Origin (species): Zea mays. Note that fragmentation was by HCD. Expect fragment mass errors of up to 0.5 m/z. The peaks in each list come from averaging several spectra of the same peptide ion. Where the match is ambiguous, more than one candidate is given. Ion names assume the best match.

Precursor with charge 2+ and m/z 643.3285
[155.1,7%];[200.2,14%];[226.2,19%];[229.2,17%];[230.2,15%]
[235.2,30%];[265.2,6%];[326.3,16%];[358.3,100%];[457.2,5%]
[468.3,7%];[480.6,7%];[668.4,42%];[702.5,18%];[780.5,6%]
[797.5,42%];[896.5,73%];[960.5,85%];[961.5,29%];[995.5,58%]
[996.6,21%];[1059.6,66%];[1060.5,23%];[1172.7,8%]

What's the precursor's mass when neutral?
1284.642 Da = 2 × (m/z − 1.00728).

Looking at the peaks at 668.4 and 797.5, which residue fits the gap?
The spacing comes out at 129.1. That corresponds to glutamate (E), residue mass 129.0.

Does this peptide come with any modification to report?
Yes, this peptide carries oxidation on M7.

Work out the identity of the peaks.
358.3	y3
668.4	y5
797.5	y6
960.5	y7
480.6	y7++
1059.6	y8
1172.7	y9
326.3	b3
780.5	y6-NH3
961.5	y7 isotope
1060.5	y8 isotope

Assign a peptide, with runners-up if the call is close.
* ILVYEYM[Oxidation]PNK (confidence 0.99)

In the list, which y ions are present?
y3, y5, y6, y7, y8 and y9.

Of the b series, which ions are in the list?
b3.

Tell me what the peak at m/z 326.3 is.
The m/z 326.3 peak is b3, meaning the first 3 residues (ILV), charge 1+.

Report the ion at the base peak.
The peak at m/z 358.3 is the ion y3, which here means the last 3 residues (PNK), charge 1+.